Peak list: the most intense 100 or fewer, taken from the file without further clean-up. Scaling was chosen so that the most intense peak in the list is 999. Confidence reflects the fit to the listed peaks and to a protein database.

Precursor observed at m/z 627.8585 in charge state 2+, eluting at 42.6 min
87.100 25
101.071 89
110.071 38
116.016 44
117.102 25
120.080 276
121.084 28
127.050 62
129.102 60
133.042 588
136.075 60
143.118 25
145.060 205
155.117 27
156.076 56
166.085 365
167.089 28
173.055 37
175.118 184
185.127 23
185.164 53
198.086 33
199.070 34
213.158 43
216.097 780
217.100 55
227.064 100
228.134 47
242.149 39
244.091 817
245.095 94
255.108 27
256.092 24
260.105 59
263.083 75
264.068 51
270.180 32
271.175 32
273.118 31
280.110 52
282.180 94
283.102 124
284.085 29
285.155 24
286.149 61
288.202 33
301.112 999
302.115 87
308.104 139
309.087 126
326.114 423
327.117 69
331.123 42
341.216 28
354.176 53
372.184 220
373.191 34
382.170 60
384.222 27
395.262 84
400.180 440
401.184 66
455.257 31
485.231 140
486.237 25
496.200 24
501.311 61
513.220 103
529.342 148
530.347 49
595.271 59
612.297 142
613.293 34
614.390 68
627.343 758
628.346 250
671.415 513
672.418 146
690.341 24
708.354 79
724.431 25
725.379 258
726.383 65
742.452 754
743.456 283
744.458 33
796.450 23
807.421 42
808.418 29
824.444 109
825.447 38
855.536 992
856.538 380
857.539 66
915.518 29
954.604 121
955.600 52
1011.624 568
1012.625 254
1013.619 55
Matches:
1) (cam)-DAGVIAGLNVLR, probability 50%
2) D(cam)AGVIAGLNVLR, probability 35%
Too few site-determining ions to place the modification firmly.
Observed mass: 1253.702 Da
Fragment assignments, assuming the first:
- a1, 145.060
- b1, 173.055
- y1, 175.118
- internal IA, 185.127
- internal VI-CO, 185.164
- internal VI, 213.158
- a2, 216.097
- a2 isotope, 217.100
- internal LN, 228.134
- internal IAG, 242.149
- b2, 244.091
- b2 isotope, 245.095
- internal GVI, 270.180
- y2-NH3, 271.175
- a3, 273.118
- b3-H2O, 283.102
- internal GLN, 285.155
- y2, 288.202
- b3, 301.112
- b3 isotope, 302.115
- internal AGVI, 341.216
- a4, 372.184
- a4 isotope, 373.191
- b4-H2O, 382.170
- internal GLNV, 384.222
- b4, 400.180
- b4 isotope, 401.184
- y4, 501.311
- y5, 614.390
- y6, 671.415
- y6 isotope, 672.418
- y7, 742.452
- y7 isotope, 743.456
- y7 2nd isotope, 744.458
- y8, 855.536
- y8 isotope, 856.538
- y8 2nd isotope, 857.539
- y9, 954.604
- y9 isotope, 955.600
- y10, 1011.624
- y10 isotope, 1012.625
- y10 2nd isotope, 1013.619

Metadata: The biological material was derived from Homo sapiens. Sample conditions: strain: HepG2; material: cell lysate; genotype: stable expression of FLAG-tagged CAD; treatment: pull-down with bait FLAG-CAD; extract: anti-FLAG M2 affinity purification, on-bead tryptic digest. Proteins were proteolysed with trypsin. Recorded with HCD fragmentation (instrument: Q Exactive).